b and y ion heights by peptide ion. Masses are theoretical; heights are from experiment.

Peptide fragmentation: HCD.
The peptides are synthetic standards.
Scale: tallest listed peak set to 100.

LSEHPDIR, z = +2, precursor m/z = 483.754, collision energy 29
[175.119, 7] "y1"
[201.123, 5] "b2"
[288.203, 100] "y2"
[319.174, 27] "y5^2+"
[383.696, 7] "y6^2+"
[403.230, 2] "y3"
[427.212, 26] "y7^2+"
[467.225, 14] "b4"
[500.283, 58] "y4"
[637.342, 17] "y5"
[679.305, 24] "b6"
[766.384, 9] "y6"
[853.416, 10] "y7"

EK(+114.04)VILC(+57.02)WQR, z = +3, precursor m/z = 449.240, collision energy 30
[175.119, 19] "y1"
[303.178, 23] "y2"
[325.147, 9] "y4^2+"
[372.188, 11] "b2"
[381.689, 4] "y5^2+"
[471.256, 19] "b3"
[489.257, 78] "y3"
[584.340, 22] "b4"
[649.287, 100] "y4"
[697.424, 8] "b5"
[762.372, 32] "y5"
[857.455, 2] "b6"
[875.456, 4] "y6"

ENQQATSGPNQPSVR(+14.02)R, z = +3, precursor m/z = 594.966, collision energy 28
[175.119, 2] "y1"
[244.093, 4] "b2"
[314.698, 4] "y5^2+"
[372.151, 4] "b3"
[484.275, 7] "y8^2+"
[500.210, 1] "b4"
[512.786, 26] "y9^2+"
[556.302, 40] "y10^2+"
[571.247, 1] "b5"
[606.826, 81] "y11^2+"
[628.389, 1] "y5"
[642.344, 100] "y12^2+"
[706.374, 56] "y13^2+"
[770.403, 23] "y14^2+"

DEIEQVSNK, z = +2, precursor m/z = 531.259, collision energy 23
[147.113, 4] "y1"
[245.077, 100] "b2"
[261.156, 9] "y2"
[348.188, 32] "y3"
[358.161, 28] "b3"
[409.224, 35] "y7^2+"
[447.256, 17] "y4"
[473.746, 1] "y8^2+"
[487.203, 10] "b4"
[575.315, 28] "y5"
[615.262, 6] "b5"
[704.357, 86] "y6"
[714.330, 11] "b6"
[801.362, 3] "b7"
[817.441, 66] "y7"

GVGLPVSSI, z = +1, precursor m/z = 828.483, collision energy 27
[214.119, 9] "b3"
[306.166, 6] "y3"
[327.203, 7] "b4"
[424.255, 4] "b5"
[502.287, 100] "y5"
[523.324, 14] "b6"
[610.356, 6] "b7"
[615.371, 3] "y6"
[672.393, 2] "y7"
[697.388, 4] "b8"

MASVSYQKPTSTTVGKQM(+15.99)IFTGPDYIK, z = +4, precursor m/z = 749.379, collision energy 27
[147.113, 38] "y1"
[203.085, 100] "b2"
[260.197, 14] "y2"
[290.117, 50] "b3"
[389.185, 10] "b4"
[397.208, 4] "y7^2+"
[423.260, 22] "y3"
[448.221, 4] "b8^2+"
[538.287, 4] "y4"
[635.340, 12] "y5"
[664.831, 8] "y11^2+"
[691.835, 4] "b13^2+"
[692.361, 32] "y6"
[700.694, 6] "y19^3+"
[728.879, 8] "y12^2+"
[741.369, 16] "b14^2+"
[743.393, 34] "y20^3+"
[757.390, 26] "y13^2+"
[793.409, 52] "y7"
[806.924, 18] "y14^2+"
[833.927, 6] "b16^2+"
[840.433, 12] "y22^3+"
[857.448, 20] "y15^2+"
[869.444, 82] "y23^3+"
[895.434, 6] "b8"
[902.467, 22] "y24^3+"
[907.971, 10] "y16^2+"
[912.440, 4] "b25^3+"
[931.477, 82] "y25^3+"
[940.477, 44] "y8"
[951.487, 12] "y17^2+"
[955.156, 38] "y26^3+"
[992.487, 6] "b9"
[1002.011, 10] "y18^2+"
[1028.016, 4] "b19^2+"
[1050.538, 92] "y19^2+"
[1053.562, 16] "y9"
[1093.535, 8] "b10"
[1114.585, 10] "y20^2+"
[1200.597, 10] "y10"
[1286.625, 4] "b24^2+"
[1303.662, 4] "y23^2+"
[1328.656, 8] "y11"
[1513.772, 6] "y13"

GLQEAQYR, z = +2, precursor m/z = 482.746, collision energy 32
[171.113, 22] "b2"
[175.119, 16] "y1"
[269.143, 3] "y4^2+"
[299.171, 8] "b3"
[338.182, 32] "y2"
[397.693, 2] "y6^2+"
[428.214, 2] "b4"
[466.241, 25] "y3"
[537.278, 73] "y4"
[666.321, 100] "y5"
[794.379, 82] "y6"

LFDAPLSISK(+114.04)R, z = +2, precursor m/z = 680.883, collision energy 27
[175.119, 3] "y1"
[261.160, 14] "b2"
[376.187, 44] "b3"
[417.257, 1] "y2"
[447.224, 13] "b4"
[457.775, 31] "y7^2+"
[493.293, 9] "y8^2+"
[504.289, 10] "y3"
[544.277, 2] "b5"
[550.807, 3] "y9^2+"
[617.373, 9] "y4"
[624.341, 7] "y10^2+"
[704.405, 18] "y5"
[744.393, 1] "b7"
[817.489, 10] "y6"
[914.542, 100] "y7"
[985.579, 14] "y8"
[1100.606, 31] "y9"
[1247.674, 2] "y10"

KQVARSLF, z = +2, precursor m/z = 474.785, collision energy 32
[166.086, 13] "y1"
[257.161, 6] "b2"
[335.703, 2] "b6^2+"
[356.229, 3] "b3"
[392.245, 7] "b7^2+"
[522.303, 4] "y4"
[593.341, 29] "y5"
[670.399, 1] "b6"
[692.409, 97] "y6"
[783.484, 3] "b7"
[820.468, 100] "y7"